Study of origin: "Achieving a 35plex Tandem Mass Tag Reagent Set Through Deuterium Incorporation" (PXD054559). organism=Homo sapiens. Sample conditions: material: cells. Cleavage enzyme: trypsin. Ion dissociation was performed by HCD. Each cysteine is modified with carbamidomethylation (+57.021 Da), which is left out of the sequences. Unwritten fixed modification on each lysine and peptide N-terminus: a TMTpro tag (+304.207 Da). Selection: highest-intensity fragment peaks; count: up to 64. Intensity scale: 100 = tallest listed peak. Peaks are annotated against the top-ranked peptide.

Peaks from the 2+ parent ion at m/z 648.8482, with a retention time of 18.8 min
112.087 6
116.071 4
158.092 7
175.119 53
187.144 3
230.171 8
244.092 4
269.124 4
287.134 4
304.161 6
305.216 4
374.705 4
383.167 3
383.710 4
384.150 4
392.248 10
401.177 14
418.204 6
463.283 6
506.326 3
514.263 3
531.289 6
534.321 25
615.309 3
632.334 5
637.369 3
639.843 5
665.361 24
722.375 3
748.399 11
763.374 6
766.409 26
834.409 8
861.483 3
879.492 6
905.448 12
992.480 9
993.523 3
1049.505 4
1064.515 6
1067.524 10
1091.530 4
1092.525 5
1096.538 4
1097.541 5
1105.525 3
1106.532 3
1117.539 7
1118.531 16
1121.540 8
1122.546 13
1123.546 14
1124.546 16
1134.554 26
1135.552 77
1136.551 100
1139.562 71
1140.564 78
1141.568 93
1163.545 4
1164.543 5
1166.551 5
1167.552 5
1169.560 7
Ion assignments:
y1: 175.119
y2: 304.161
y3: 418.204
y4: 531.289
y5: 632.334
y6: 763.374
y7: 834.409
y8: 905.448
b1: 392.248
b2: 463.283
b3: 534.321
b4: 665.361
b5: 766.409
b6: 879.492
b7: 993.523
y1-17: 158.092
y2-17: 287.134
y3-17: 401.177
y4-17: 514.263
y5-17: 615.309
b5-18: 748.399
b6-18: 861.483
a3: 506.326
a4: 637.369
precursor-18(2+): 639.843
immonium R-17: 112.087
tag ion: 305.216
Proposed peptide: SAAMTLNER - almost certain, 99%
Modifications: only the fixed ones
Chemical formula: C47[13C]7H94N14[15N]2O18S
Calculated monoisotopic mass: 1295.6828 Da
Matched intensity: 30%
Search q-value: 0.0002
From protein: Bcl-2-associated transcription factor 1 (BCLAF1, Q9NYF8)
Precursor neutral mass: 1295.682 Da
Order not shown by the fragments: none